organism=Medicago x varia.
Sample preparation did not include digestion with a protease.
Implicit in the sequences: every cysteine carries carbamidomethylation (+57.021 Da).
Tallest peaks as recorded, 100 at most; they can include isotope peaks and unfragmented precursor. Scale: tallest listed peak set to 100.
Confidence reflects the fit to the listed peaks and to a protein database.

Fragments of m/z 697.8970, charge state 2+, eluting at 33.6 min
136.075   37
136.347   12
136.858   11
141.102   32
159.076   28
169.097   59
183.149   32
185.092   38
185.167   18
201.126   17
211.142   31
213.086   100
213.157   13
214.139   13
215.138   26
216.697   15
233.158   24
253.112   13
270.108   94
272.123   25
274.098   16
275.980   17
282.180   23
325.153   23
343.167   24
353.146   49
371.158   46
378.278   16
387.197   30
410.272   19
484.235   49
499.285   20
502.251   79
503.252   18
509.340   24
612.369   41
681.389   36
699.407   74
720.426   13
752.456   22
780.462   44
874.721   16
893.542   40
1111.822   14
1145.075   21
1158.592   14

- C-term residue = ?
  Leucine or isoleucine, L/I.

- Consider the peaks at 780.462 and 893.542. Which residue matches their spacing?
  A gap of 113.080 fits leucine or isoleucine (L/I), residue mass 113.084.

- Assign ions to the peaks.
  y5: 502.251
b2: 169.097
b3: 282.180
b4: 410.272
b5: 509.340
b7: 681.389
b8: 780.462
b9: 893.542
y2-H2O: 215.138
y5-H2O: 484.235
a2: 141.102
PDG internal: 270.108
VGD internal: 272.123
y5 isotope: 503.252

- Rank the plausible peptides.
  APIKVGDVIPDGTL
Confidence: 99%

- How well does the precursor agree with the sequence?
  Since the calculated m/z is 697.8981, the error works out to -1.6 ppm.